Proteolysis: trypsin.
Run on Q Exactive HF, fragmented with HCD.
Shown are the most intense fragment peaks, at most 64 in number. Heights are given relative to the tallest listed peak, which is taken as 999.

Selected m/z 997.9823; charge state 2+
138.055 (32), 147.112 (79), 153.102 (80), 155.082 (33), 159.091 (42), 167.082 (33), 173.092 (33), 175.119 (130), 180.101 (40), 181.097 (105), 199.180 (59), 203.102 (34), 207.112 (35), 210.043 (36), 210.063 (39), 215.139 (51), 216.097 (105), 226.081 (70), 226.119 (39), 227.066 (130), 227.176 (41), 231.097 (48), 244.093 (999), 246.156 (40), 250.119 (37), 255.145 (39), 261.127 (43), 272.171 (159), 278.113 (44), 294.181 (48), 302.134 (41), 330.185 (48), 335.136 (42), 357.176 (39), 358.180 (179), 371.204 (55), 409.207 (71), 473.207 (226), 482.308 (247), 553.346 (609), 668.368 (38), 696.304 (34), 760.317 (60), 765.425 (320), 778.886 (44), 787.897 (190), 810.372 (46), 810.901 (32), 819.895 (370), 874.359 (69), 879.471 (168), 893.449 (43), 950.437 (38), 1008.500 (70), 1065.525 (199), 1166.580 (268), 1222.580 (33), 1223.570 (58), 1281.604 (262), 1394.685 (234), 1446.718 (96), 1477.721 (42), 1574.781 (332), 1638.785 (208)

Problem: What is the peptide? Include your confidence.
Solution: DQIPM[Oxidation]LDTGENPDAPLPR
Chance of being right: 0.99

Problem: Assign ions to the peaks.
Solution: y1 (175.119); a2 (216.097); b2-H2O (226.081); b2-NH3 (227.066); b2 (244.093); y2-NH3 (255.145); int. M[Oxidation]L (261.127); y2 (272.171); b3 (357.176); int. IPM[Oxidation] (358.180); int. PM[Oxidation]LD (473.207); y4 (482.308); y5 (553.346); y6 (668.368); y7 (765.425); y15-CH4SO²⁺ (787.897); y15²⁺ (819.895); y8 (879.471); y9 (1008.500); y10 (1065.525); y11 (1166.580); y12 (1281.604); y13 (1394.685); y14-CH4SO (1477.721); y15-CH4SO (1574.781); y15 (1638.785)

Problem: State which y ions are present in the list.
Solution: y1, y2, y4, y5, y6, y7, y8, y9, y10, y11, y12, y13 and y15.

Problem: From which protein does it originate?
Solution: V-type proton ATPase 116 kDa subunit a 1 (unc-32, P30628, Caenorhabditis elegans), residues 87 to 104.

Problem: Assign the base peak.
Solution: Peak at m/z 244.093, assigned b2: the first 2 residues (DQ), charge 1+.

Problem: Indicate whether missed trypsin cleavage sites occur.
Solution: There are none.